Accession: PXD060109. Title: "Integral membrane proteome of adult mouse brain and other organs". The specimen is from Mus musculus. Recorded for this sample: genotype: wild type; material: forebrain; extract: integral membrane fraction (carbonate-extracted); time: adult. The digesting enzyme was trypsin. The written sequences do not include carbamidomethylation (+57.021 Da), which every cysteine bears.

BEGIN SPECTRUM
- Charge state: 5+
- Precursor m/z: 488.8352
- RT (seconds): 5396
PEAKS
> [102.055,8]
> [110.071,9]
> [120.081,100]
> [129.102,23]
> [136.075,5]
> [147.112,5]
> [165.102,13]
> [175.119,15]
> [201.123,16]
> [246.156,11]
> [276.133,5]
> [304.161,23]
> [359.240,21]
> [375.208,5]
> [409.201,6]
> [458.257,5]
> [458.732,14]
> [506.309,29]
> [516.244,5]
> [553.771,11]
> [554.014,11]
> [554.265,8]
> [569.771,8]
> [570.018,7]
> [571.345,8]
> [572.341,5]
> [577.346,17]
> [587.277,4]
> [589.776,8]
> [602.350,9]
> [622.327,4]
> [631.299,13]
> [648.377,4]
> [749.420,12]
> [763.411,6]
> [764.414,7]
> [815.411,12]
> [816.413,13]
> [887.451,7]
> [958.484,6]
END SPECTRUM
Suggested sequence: FQVDKVNFHM[Oxidation]FDVGGQRDER (0.90)
Mods: oxidation on M10 | Monoisotopic mass: 2439.1390 Da | Precursor mass error: +0.3 ppm | Matched intensity: 40% | Backbone bonds with an ion: 8 of 19 | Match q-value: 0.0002 | Order not fixed by the main ion series: F1-Q2, D4-M10, G14-D18
Fragment annotation:
  120.081 immonium F
  304.161 y2
  175.119 y1
  458.732 y8++
  110.071 immonium H
  589.776 y10++
  102.055 immonium E
  409.201 y7++
  516.244 y9++
  375.208 b3
  276.133 b2
Likely also present: KISEIEDAAFLAR/3 at m/z 488.27, with y2 246.156, y3 359.240, b4 458.257, y4 506.309, b5 571.345, y5 577.346, y6 648.377, y7 763.411, b7 815.411